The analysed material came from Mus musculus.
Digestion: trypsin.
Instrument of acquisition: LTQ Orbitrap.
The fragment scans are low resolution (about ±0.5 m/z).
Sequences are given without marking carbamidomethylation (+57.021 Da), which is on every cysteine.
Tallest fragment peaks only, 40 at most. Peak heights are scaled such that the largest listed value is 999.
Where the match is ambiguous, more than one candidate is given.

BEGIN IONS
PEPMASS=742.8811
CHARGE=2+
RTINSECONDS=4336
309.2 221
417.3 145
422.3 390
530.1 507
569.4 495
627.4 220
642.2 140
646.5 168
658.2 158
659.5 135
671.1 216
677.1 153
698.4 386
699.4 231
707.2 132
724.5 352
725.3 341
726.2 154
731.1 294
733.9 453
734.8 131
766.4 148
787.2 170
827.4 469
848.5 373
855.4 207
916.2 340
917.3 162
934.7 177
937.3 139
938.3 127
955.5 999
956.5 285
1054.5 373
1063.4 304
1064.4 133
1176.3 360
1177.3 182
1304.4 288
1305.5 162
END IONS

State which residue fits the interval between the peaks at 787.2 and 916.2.
Between the peaks lies a gap of 129.0, matching glutamate (E), for which the residue mass is 129.0.

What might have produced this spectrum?
1. AMDLVQEEFLQR[+6.0201] (99%)

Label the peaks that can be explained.
y2 = 309.2, y3 = 422.3, b5 = 530.1, y4 = 569.4, y10^2+ = 642.2, b6 = 658.2, y5 = 698.4, y5 iso1 = 699.4, parent-18^2+ = 733.9, b7 = 787.2, y6 = 827.4, b8 = 916.2, b8 iso1 = 917.3, y7 = 955.5, y7 iso1 = 956.5, y8 = 1054.5, b9 = 1063.4, b9 iso1 = 1064.4, b10 = 1176.3, b10 iso1 = 1177.3, b11 = 1304.4, b11 iso1 = 1305.5

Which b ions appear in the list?
b5, b6, b7, b8, b9, b10 and b11.

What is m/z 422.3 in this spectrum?
Ion y3 is the peak at m/z 422.3: the last 3 residues (LQR), charge 1+.

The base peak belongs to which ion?
The ion observed at m/z 955.5 is y7. It represents the last 7 residues (QEEFLQR), charge 1+.

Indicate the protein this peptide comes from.
MYG1 exonuclease (Myg1, Q9JK81), residues 219 to 230.